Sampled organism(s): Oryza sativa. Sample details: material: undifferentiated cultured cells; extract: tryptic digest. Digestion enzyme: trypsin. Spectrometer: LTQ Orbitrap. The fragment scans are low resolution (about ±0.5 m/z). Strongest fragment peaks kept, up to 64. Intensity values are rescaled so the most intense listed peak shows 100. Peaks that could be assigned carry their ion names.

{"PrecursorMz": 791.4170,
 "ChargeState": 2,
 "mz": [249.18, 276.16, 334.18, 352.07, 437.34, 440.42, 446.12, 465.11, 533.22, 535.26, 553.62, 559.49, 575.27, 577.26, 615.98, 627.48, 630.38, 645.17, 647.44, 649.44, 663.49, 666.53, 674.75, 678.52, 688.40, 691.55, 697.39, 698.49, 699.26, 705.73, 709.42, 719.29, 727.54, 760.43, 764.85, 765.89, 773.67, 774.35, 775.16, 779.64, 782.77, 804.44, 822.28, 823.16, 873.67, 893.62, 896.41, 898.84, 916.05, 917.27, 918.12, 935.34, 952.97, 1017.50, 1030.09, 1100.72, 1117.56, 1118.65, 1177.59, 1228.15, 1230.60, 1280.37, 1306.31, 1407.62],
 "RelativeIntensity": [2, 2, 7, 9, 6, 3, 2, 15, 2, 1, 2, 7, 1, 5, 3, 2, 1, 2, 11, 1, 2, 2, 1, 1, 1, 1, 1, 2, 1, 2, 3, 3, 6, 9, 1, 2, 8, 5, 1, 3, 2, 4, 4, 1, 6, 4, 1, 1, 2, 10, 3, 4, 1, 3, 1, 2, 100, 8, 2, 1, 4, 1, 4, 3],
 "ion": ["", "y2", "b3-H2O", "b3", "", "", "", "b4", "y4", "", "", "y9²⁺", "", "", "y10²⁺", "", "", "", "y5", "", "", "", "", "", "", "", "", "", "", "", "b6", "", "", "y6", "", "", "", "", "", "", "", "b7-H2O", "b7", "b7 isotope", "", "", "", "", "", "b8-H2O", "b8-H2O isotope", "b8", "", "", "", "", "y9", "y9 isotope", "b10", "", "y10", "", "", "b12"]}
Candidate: TSYIPFLLNQETR (prob. 0.99)
Mods: none; Molecular formula: C72H112N18O22; Calculated monoisotopic mass: 1580.8199 Da; Error: -0.3 ppm; Bonds covered: 9 of 12; Protein: Ribosomal protein S4 (rps4, Q2F8W8); Species: Oryza sativa; Observed mass: 1580.819 Da; Residues the ladder does not order: T1-Y3, P5-F6